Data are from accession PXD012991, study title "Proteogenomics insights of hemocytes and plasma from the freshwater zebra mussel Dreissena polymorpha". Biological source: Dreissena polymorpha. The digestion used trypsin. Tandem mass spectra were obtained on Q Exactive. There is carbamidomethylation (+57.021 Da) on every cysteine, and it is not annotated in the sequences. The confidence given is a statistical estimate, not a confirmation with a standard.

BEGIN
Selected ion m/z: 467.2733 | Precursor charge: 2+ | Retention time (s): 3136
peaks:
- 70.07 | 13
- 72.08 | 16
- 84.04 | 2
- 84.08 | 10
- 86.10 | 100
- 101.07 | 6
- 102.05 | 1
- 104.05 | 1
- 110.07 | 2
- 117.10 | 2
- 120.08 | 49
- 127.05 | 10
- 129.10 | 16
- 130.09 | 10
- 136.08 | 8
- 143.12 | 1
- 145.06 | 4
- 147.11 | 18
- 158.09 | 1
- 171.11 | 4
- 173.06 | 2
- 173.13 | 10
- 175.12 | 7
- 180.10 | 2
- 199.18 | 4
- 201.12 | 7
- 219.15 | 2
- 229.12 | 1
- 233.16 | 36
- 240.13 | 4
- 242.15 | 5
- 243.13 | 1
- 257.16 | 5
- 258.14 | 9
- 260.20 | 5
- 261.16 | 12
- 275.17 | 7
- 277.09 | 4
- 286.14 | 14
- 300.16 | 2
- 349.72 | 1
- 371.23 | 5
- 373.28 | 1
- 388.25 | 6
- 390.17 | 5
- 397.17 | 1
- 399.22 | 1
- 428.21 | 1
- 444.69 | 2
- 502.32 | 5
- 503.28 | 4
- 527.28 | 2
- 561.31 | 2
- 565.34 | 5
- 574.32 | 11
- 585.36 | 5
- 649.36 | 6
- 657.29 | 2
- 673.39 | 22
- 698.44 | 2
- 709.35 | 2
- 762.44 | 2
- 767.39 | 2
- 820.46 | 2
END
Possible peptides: {"LFVADLQK": "confident"}
Chemical formula: C44H72N10O12; Precursor error: -1.1 ppm; Share of listed intensity explained: 75%; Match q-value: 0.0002; Protein: Exportin-2 (DPMN_084374, A0A9D4BBY9); Position in protein: 466-473; Organism: Dreissena polymorpha; Neutral mass: 932.532 Da; Order taken from the database: none
Matched peaks:
72.08,immonium V
84.04,immonium Q-NH3
84.08,immonium K-NH3
86.10,immonium L/I
101.07,immonium Q
120.08,immonium F
129.10,y(1)-H2O
130.09,y(1)-NH3
143.12,int VA-CO
147.11,y(1)
171.11,int VA
201.12,int DL-CO
229.12,int DL
233.16,a(2)
242.15,int LQ
257.16,y(2)-H2O
258.14,y(2)-NH3
261.16,b(2)
275.17,y(2)
286.14,int VAD
300.16,int ADL
371.23,y(3)-NH3
388.25,y(3)
399.22,int VADL
428.21,int ADLQ
503.28,y(4)
574.32,y(5)
673.39,y(6)
820.46,y(7)